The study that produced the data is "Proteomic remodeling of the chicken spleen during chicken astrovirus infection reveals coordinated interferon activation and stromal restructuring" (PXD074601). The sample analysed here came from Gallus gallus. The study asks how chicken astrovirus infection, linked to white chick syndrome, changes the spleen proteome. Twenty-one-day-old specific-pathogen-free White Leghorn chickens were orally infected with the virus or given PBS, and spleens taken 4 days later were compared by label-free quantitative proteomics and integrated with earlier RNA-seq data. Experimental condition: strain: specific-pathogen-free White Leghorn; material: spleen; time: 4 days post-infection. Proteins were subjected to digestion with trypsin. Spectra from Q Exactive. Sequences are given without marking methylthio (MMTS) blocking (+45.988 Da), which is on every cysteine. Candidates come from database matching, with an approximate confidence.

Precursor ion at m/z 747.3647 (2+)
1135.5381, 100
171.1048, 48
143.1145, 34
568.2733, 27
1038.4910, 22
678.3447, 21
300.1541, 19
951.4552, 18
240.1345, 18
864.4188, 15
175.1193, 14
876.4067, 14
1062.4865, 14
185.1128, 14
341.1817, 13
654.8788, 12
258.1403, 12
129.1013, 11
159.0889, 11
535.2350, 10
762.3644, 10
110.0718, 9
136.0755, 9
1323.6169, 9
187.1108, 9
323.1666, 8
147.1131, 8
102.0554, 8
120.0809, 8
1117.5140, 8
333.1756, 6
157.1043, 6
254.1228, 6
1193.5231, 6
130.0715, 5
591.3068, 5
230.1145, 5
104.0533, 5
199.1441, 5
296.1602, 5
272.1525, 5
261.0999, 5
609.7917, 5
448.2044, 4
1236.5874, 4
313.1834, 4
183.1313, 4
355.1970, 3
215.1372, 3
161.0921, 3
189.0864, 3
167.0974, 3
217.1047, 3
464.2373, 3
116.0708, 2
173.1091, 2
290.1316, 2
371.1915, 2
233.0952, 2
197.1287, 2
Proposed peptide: GLSTPSSWSSSLER
Estimated probability: 99%
Mods: none
Formula: C63H100N18O24
Calculated monoisotopic mass: 1492.7158 Da
Precursor mass error: -0.6 ppm
Cleavages seen: 9 of 13
Taxon: Gallus gallus
Neutral mass: 1492.715 Da
Order not shown by the fragments: G1-L2, S10-E13
Assignments: 102.0554 imm. E | 159.0889 imm. W | 161.0921 int(ST-CO) | 175.1193 y1 | 189.0864 int(ST) | 240.1345 b3-H2O | 341.1817 b4-H2O | 568.2733 y10 2+ | 591.3068 y5 | 609.7917 y11-H2O 2+ | 678.3447 y6 | 864.4188 y7 | 951.4552 y8 | 1038.4910 y9 | 1135.5381 y10 | 1236.5874 y11 | 1323.6169 y12
Probably mixed in: LGEMWNNLSDGEK [z=2] - 147.1131 y1 | 300.1541 b3 | 333.1756 y3 | 448.2044 y4 | 535.2350 y5 | 762.3644 y7 | 876.4067 y8 | 1062.4865 y9 | 1193.5231 y10